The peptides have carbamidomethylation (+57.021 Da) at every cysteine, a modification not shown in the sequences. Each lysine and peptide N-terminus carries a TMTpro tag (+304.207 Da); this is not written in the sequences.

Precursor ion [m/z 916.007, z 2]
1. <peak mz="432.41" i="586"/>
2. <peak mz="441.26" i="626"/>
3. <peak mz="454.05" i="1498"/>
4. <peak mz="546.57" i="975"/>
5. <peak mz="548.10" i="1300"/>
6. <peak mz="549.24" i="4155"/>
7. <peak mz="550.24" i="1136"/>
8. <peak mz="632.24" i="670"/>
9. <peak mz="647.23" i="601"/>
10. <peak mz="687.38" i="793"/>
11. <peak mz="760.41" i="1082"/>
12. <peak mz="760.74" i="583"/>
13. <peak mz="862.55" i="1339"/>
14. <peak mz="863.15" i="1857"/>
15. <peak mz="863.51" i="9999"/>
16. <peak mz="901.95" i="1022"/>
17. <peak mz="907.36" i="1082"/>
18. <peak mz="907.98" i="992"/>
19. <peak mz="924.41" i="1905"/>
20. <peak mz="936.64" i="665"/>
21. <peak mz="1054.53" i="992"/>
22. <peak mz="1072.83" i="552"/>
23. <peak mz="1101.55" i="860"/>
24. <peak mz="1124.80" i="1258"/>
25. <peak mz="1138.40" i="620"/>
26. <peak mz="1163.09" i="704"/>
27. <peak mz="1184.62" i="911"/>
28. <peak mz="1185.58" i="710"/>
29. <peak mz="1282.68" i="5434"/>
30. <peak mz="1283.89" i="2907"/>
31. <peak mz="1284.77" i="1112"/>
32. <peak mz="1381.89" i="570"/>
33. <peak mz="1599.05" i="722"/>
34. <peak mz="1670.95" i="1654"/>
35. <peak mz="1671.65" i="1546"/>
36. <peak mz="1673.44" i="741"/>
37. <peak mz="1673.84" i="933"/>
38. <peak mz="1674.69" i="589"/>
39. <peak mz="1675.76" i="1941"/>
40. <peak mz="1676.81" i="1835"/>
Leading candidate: QDVLFFIDNIFR
Confidence: 0.99
Mods: only the fixed ones
Formula: C81[13C]7H132N18[15N]2O22
Monoisotopic mass: 1830.0001 Da
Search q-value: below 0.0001
Organism: Streptomyces formicae
Observed mass: 1829.999 Da
Annotated peaks: 1282.68: b(8), 549.24: y(4), 924.41: y(7), 548.10: b(2), 550.24: y(4) 13C, 760.41: b(4), 907.98: p-NH3 2+, 1054.53: b(6), 1184.62: y(9), 1185.58: y(9) 13C

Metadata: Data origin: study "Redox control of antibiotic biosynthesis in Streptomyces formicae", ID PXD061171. The material is from Streptomyces formicae. Conditions of this sample: material: whole-cell biomass; medium: SFM agar; time: 5 days growth. The peptides come from proteins digested with trypsin. The instrument in this experiment was Orbitrap Eclipse; ions were fragmented by CID. MS2 resolution: low (0.5 m/z tolerance).